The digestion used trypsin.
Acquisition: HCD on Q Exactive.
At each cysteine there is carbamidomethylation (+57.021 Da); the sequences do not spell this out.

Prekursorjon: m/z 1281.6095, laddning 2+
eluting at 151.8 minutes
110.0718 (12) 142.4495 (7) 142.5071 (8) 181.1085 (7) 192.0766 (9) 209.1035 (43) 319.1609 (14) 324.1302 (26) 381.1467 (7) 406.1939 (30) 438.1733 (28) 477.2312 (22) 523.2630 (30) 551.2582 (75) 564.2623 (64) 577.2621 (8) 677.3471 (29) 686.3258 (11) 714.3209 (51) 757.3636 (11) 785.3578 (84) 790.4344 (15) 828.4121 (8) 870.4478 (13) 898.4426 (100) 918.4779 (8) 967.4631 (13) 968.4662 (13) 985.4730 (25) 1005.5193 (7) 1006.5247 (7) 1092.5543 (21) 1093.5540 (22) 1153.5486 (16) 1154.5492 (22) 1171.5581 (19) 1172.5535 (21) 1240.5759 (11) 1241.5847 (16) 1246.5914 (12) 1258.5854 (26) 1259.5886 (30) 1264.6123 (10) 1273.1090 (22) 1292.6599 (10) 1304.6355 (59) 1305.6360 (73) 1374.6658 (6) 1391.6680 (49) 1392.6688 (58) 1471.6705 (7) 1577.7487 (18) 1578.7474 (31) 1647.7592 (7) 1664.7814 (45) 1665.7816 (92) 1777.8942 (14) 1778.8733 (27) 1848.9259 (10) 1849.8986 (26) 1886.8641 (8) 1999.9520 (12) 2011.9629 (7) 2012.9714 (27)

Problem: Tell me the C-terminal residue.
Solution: Lysine, symbol K.

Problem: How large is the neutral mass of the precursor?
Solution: 2561.204 Da, the result of (m/z minus 1.00728) times 2.

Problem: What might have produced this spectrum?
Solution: AHDGGIYAISWSPDSSQLLSASGDK (99%)

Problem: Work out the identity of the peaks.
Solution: 898.4426 b9 | 785.3578 b8 | 551.2582 b6 | 1305.6360 y13 isotope | 564.2623 y6 | 1304.6355 y13 | 1392.6688 y14 isotope | 714.3209 b7 | 1391.6680 y14 | 1664.7814 y16 | 209.1035 b2 | 1578.7474 y15 isotope | 406.1939 y4 | 1259.5886 b12 isotope | 523.2630 a6 | 677.3471 y7 | 438.1733 b5 | 324.1302 b3 | 1258.5854 b12 | 985.4730 b10 | 1154.5492 b11-H2O isotope | 1093.5540 y11 isotope | 477.2312 y5 | 1092.5543 y11 | 1172.5535 b11 isotope | 1171.5581 b11 | 1577.7487 y15 | 1153.5486 b11-H2O | 1241.5847 b12-H2O isotope | 790.4344 y8 | 319.1609 y3 | 968.4662 b10-H2O isotope | 870.4478 a9 | 967.4631 b10-H2O | 110.0718 immonium H | 686.3258 a7 | 757.3636 a8 | 1240.5759 b12-H2O | 1647.7592 y16-NH3 | 2011.9629 y19 | 1006.5247 y10 isotope | 1005.5193 y10 | 181.1085 a2

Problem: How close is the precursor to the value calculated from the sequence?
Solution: Theory gives m/z 1281.6090; the error is then +0.4 ppm.

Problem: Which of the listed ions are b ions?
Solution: b2, b3, b5, b6, b7, b8, b9, b10, b11 and b12.

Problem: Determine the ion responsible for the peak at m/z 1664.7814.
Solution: The peak at m/z 1664.7814 is the ion y16, which here means the last 16 residues (SWSPDSSQLLSASGDK), charge 1+.